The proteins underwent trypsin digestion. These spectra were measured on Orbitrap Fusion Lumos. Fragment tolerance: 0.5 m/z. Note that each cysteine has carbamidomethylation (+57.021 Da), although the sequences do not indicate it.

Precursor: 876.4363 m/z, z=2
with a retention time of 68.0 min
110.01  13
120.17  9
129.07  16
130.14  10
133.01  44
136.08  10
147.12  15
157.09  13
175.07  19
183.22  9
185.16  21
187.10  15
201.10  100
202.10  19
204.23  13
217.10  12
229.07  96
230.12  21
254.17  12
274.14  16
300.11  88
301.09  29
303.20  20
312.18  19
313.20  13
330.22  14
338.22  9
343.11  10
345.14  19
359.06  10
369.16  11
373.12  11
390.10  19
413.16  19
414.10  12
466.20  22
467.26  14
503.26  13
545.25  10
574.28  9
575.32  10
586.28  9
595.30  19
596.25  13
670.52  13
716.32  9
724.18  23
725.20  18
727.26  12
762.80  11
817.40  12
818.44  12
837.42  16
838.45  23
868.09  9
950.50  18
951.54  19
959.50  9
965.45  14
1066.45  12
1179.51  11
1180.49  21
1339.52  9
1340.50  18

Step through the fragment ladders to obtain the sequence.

Converting the precursor at m/z 876.4363 (2+) to neutral mass gives 1750.858 Da.

The y ladder begins at 19.018 (water plus a proton) and is read from the C-terminus:
y1 147.12: +128.10 = K/Q
y2 303.20: +156.08 = R
y3 466.20: +163.00 = Y
y4 595.30: +129.10 = E
y5 724.18: +128.88 = E
y6 837.42: +113.24 = L/I
y7 950.50: +113.08 = L/I
y9 1179.51: +229.01 = a gap consistent with D + N, or K/Q + T
y10 1339.52: +160.01 = C(+57.02)
Last y ion to whole peptide (MH+): 412.35 = residues left unassigned

Here is the b series, read from the N-terminus and starting from a proton (1.007):
b2 229.07: +228.06 = a gap consistent with D + L/I, or E + V, or M + P, or N + N
b3 300.11: +71.04 = A
b4 413.16: +113.05 = L/I

The steps fix <228.06>ALC<229.01>LLEEYR(K/Q), where a mass stands for residues that they leave open. Leu and Ile weigh the same, so both are written L.

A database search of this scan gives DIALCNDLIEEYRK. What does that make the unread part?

- DI: calculated 228.111, observed 228.06
- ND: calculated 229.070, observed 229.01
Peptide mass: 1750.856 Da (calculated).

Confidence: 99%
Fragment matches:
- y1, 147.12
- y2, 303.20
- y3, 466.20
- y4, 595.30
- y5, 724.18
- y6, 837.42
- y7, 950.50
- y9, 1179.51
- y10, 1339.52
- y10++, 670.52
- b2, 229.07
- b3, 300.11
- b4, 413.16
- y1-H2O, 129.07
- a2, 201.10
- a5, 545.25
- immonium Y, 136.08